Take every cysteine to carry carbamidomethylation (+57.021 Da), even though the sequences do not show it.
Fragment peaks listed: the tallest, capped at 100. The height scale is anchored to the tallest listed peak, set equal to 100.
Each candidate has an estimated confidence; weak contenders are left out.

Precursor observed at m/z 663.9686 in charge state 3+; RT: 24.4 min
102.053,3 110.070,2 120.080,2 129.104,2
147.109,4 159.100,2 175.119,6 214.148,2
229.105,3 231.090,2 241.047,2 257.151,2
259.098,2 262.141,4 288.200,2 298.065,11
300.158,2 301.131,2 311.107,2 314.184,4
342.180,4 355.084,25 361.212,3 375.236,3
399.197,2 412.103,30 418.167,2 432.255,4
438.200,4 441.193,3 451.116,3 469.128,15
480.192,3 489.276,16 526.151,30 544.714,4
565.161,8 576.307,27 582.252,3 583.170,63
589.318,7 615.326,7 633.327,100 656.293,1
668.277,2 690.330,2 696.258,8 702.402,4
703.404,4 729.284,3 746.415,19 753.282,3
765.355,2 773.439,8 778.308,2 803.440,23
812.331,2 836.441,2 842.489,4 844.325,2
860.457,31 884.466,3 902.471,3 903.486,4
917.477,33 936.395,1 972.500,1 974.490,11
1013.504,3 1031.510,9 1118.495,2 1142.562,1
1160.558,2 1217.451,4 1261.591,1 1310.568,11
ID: HYHSGM(+15.99)TEEEAIDLVDK
Probability: 0.90
PTMs: oxidation on M6; Calculated monoisotopic mass: 1988.8786 Da; Bond coverage: 11 of 16; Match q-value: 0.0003; From protein: Proteasome subunit beta (E5676_scaffold434G00590, A0A5D3D072); Protein positions: 145-161; Measured neutral mass: 1988.884 Da
Identified fragments: 262.141 (y2), 361.212 (y3), 589.318 (y5), 702.402 (y6), 773.439 (y7), 902.471 (y8), 1031.510 (y9), 1160.558 (y10), 1261.591 (y11), 301.131 (b2), 582.252 (b5), 729.284 (b6), 480.192 (b8++), 544.714 (b9++), 1217.451 (b10), 884.466 (y8-H2O), 1013.504 (y9-H2O), 1142.562 (y10-H2O), 102.053 (imm E), 110.070 (imm H)

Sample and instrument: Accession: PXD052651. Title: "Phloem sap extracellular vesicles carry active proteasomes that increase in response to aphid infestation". organism=Cucumis melo var. momordica. The study characterises the proteome of extracellular vesicles isolated from melon phloem sap and asks how it changes in response to aphid infestation. Vesicle samples from aphid-infested and non-infested plants were analysed; each run holds two pooled samples, with two runs per condition. The sample: material: phloem sap extracellular vesicles. Proteins were digested with trypsin. The data come from TripleTOF 5600.